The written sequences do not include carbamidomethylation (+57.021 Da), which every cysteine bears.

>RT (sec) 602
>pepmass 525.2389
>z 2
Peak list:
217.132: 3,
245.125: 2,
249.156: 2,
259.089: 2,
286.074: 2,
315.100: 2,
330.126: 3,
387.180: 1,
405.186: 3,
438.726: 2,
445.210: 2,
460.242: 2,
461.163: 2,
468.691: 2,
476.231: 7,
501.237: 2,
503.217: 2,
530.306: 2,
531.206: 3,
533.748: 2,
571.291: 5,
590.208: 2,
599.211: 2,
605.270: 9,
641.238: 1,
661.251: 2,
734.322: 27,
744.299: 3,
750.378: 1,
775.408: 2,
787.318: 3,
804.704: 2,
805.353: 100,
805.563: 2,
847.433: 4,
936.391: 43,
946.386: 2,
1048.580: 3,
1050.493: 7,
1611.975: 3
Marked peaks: 476.231 -> y4 | 605.270 -> y5 | 734.322 -> y6 | 805.353 -> y7 | 936.391 -> y8 | 468.691 -> y8 2+ | 445.210 -> b4 | 387.180 -> y3-H2O | 217.132 -> a2 | 259.089 -> int EE | 330.126 -> int AEE
Top hit: IMAEEAEEK - 99%
Modifications: none | Molecular formula: C43H72N10O18S | Theoretical neutral mass: 1048.4747 Da | Precursor error: -10.9 ppm | Intensity explained: 74% | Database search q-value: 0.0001 | Measured neutral mass: 1048.463 Da | Residues the ladder does not order: A6-K9

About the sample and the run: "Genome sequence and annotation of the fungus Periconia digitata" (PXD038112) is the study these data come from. Material from Periconia digitata was analysed. Sample details: strain: Y3 (CNCM I-4278); material: mycelium. Cleavage enzyme: trypsin. The data come from timsTOF Pro.